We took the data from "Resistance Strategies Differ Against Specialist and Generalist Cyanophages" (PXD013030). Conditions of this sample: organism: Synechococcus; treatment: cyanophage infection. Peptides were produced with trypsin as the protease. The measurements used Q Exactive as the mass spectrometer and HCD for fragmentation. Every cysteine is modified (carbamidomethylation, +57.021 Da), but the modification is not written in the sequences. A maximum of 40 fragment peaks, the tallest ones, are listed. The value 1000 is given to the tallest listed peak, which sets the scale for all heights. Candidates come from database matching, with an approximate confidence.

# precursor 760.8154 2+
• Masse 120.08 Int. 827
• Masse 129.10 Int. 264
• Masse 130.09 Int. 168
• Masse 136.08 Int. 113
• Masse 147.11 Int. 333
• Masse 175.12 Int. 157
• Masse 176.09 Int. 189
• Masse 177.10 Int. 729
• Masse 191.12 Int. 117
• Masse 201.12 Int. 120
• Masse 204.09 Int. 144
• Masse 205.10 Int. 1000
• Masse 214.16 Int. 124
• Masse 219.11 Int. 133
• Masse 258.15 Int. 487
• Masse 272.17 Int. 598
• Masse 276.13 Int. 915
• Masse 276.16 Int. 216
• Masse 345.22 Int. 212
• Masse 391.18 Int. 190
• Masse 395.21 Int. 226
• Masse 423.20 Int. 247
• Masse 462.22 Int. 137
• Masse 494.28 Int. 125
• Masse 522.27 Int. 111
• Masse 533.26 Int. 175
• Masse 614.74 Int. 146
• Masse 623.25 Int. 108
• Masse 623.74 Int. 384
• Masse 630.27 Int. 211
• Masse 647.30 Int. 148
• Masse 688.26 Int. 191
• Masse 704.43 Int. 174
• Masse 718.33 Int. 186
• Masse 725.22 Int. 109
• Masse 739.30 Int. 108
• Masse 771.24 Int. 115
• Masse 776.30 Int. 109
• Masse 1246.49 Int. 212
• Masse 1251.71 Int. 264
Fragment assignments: 205.10 is b2, 276.13 is b3, 120.08 is Imm-F, 177.10 is a2, 258.15 is y2-H2O, 147.11 is y1, 129.10 is y1-H2O, 423.20 is b4, 395.21 is a4, 276.16 is y2, 630.27 is y6-NH3, 391.18 is y3, 718.33 is y7, 533.26 is y5, 130.09 is y1-NH3, 647.30 is y6, 614.74 is y11-NH3^2+, 462.22 is y4, 219.11 is int. FA, 191.12 is int. FA-CO, 522.27 is b5, 623.25 is y11^2+
First choice: GFAFVDLANAADEK + an iron(III) ion in place of three protons (+52.911 Da) (site open)
Estimated confidence: fairly high
Measured neutral mass: 1519.616 Da